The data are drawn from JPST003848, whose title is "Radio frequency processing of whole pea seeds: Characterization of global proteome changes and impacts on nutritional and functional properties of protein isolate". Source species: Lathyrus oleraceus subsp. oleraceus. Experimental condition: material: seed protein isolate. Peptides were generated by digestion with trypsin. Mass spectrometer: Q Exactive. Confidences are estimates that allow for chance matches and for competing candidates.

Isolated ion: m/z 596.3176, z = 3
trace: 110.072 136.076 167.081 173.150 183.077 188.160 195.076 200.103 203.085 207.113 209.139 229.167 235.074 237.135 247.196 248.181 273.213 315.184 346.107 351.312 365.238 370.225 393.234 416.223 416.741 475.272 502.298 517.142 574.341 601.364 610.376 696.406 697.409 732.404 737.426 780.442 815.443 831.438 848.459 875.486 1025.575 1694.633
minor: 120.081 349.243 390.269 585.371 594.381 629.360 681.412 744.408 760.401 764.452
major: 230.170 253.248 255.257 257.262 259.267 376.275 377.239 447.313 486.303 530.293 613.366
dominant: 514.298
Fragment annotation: y1 = 376.275, y2 = 447.313, y3 = 594.381, y4 = 681.412, b1 = 377.239, b2 = 514.298, b3 = 613.366, b4 = 760.401, b5 = 831.438, b5^2 = 416.223, y5-64 = 764.452, b4-64 = 696.406, a1 = 349.243, a2 = 486.303, a3 = 585.371, a4 = 732.404, int AQ = 200.103, int HV-28 = 209.139, int M(+15.99)S = 235.074, int HV = 237.135, imm. H = 110.072, imm. F = 120.081, whole tag = 230.170
Ranking: {"(+229.16)-FHVM(+15.99)AQM(+15.99)SFAK(+229.16)": "98%"}
PTMs: a TMT 6/10/11-plex tag on the N-terminus, oxidation on M4, oxidation on M7 and a TMT 6/10/11-plex tag on K11
Precursor mass error: -0.1 ppm
Matched intensity: 54%
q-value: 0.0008
Source protein: Cupin type-1 domain-containing protein (KIW84_024656, A0A9D5BCZ9)
Protein's organism: Pisum sativum
Measured neutral mass: 1785.931 Da